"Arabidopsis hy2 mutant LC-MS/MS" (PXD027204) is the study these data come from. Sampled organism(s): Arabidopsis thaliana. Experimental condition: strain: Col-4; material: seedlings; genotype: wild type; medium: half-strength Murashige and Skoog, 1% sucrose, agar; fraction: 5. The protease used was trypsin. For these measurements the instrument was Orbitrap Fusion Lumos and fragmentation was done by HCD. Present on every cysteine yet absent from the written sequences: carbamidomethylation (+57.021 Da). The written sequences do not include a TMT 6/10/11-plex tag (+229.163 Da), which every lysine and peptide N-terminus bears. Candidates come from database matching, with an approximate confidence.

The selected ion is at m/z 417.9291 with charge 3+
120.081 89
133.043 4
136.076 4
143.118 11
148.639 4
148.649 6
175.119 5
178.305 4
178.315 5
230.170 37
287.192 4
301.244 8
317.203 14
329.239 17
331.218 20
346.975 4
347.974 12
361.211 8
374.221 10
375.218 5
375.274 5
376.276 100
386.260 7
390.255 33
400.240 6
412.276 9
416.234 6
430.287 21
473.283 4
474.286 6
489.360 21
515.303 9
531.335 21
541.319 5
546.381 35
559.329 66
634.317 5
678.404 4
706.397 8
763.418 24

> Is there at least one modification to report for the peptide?
Modifications to report: none.

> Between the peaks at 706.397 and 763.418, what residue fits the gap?
With a residue mass of 57.021, glycine (G) matches the gap of 57.021.

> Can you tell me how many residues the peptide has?
7 residues.

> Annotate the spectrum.
120.08 imm F, 230.17 cleaved tag, 301.24 a1, 329.24 b1, 376.28 y1, 412.28 b2-18, 430.29 b2, 489.36 y2, 531.34 a3, 541.32 b3-18, 546.38 y3, 559.33 b3, 678.40 a4, 706.40 b4, 763.42 b5

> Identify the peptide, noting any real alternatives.
1. VTEFGLK [very strong, 98%]

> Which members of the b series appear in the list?
b1, b2, b3, b4 and b5.